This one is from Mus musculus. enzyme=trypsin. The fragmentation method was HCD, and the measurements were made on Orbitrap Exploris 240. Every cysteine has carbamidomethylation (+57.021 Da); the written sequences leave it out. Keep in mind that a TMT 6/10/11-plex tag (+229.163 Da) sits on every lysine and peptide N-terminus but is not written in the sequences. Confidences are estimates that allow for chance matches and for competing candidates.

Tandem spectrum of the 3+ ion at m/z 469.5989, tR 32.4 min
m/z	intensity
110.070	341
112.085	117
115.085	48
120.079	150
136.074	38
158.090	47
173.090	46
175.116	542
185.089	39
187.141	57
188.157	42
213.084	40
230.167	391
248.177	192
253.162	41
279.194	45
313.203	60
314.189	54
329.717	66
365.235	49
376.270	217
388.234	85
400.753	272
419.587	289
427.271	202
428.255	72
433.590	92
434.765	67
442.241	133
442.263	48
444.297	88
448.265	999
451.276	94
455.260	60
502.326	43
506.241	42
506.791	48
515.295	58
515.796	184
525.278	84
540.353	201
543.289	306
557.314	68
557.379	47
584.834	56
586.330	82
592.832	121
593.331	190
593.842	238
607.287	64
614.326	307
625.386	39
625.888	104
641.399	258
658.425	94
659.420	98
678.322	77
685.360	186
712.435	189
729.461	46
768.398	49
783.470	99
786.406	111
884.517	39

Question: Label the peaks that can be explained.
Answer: imm. R-NH3 (112.085) | y1-NH3 (158.090) | y1 (175.116) | cleaved tag (230.167) | y4++ (279.194) | y2-H2O (313.203) | y2-NH3 (314.189) | y5++ (329.717) | y6++ (365.235) | y7++ (400.753) | y3-NH3 (427.271) | b2-CH4SO (442.241) | y3 (444.297) | p-CH4SO+++ (448.265) | y8++ (451.276) | b2 (506.241) | y9-H2O++ (506.791) | y9++ (515.796) | y4-NH3 (540.353) | b3-CH4SO (543.289) | y4 (557.379) | b3 (607.287) | b4-CH4SO (614.326) | y5-NH3 (641.399) | y5 (658.425) | b4 (678.322) | b5-CH4SO (685.360) | y6-NH3 (712.435) | y6 (729.461) | y7-NH3 (783.470) | b6-CH4SO (786.406) | y8-NH3 (884.517)

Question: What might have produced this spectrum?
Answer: M(ox)ETAATLLRR
Conf.: 99%
Alternatives: none